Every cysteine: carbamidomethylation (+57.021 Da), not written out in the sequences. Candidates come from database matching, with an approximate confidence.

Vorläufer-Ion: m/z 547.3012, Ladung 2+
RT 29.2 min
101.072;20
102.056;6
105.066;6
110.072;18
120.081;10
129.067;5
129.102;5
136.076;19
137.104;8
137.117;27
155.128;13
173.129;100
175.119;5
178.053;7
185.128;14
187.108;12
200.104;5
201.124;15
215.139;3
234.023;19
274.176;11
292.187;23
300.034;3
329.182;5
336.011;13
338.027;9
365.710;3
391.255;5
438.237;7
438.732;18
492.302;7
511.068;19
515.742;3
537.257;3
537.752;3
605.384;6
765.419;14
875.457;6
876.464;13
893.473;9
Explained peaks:
* 155.128 = y1 +K[Label:13C(6)15N(2)]
* 292.187 = y2 +H
* 391.255 = y3 +V
* 492.302 = y4 +T
* 605.384 = y5 +L
* 765.419 = y6 +C
* 893.473 = y7 +Q
* 201.124 = b2 +SI
* 329.182 = b3 +Q
* 137.117 = y1-18
* 274.176 = y2-18
* 875.457 = y7-18
* 438.237 = y7-18^2
* 438.732 = y7-17^2
* 173.129 = a2
* 215.139 = int LT
* 101.072 = imm(Q)
* 110.072 = imm(H)
Best candidate: SIQCLTVHK[Label:13C(6)15N(2)] (confidence 0.99)
Modified residues: a heavy SILAC label on K9
Theoretical neutral mass: 1092.5841 Da
Precursor error: +3.4 ppm
Share of listed intensity explained: 62%
Cleavages seen: 7 of 8
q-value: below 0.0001
Order not shown by the fragments: S1-I2

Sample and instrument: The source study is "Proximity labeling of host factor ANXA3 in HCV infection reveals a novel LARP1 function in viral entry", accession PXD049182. The protein sample was treated with trypsin for digestion. Which instrument and fragmentation? Q Exactive and HCD.